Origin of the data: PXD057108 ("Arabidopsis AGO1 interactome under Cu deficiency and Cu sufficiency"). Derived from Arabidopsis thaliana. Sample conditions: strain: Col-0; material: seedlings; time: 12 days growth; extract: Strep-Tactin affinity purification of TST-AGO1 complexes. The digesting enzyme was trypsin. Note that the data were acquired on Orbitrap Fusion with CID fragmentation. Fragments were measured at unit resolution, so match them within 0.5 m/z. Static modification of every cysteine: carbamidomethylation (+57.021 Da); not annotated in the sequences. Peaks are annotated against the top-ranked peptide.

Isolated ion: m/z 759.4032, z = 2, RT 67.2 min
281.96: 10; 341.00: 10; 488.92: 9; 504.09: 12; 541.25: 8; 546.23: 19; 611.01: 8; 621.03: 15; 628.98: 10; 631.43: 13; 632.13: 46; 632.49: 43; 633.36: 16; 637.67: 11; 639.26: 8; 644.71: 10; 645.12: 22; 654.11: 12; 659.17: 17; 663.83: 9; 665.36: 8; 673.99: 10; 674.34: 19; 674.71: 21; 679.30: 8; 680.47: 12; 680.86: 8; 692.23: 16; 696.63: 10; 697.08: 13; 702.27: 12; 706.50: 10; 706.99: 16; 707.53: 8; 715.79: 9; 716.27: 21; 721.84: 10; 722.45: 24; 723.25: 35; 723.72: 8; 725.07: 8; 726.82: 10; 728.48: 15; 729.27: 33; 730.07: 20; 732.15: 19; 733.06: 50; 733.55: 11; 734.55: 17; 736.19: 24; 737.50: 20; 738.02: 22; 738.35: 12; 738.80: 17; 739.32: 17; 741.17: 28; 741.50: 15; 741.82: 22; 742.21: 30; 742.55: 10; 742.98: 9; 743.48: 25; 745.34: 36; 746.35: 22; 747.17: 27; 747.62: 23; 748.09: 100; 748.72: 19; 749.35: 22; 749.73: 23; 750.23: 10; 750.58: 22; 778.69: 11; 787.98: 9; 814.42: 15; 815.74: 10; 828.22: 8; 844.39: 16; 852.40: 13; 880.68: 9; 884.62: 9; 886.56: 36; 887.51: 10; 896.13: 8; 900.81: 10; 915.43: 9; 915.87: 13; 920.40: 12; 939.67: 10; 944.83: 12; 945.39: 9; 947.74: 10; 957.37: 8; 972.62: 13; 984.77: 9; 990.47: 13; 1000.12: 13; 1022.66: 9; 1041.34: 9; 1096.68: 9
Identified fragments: [(632.13, "y5"), (745.34, "y6"), (844.39, "y7"), (972.62, "y8"), (546.23, "b5"), (674.34, "b6"), (886.56, "b8"), (1096.68, "b10"), (746.35, "y6 13C"), (887.51, "b8 13C")]
Top candidate: LGPFMQVLPICSR, probability 0.90
PTMs: only the fixed ones
Elemental formula: C68H112N18O17S2
Calculated mass: 1516.7894 Da
Bond coverage: 5 of 12
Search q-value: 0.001
From protein: KH domain-containing protein At3g08620 (At3g08620, Q8GYR4)
Precursor neutral mass: 1516.792 Da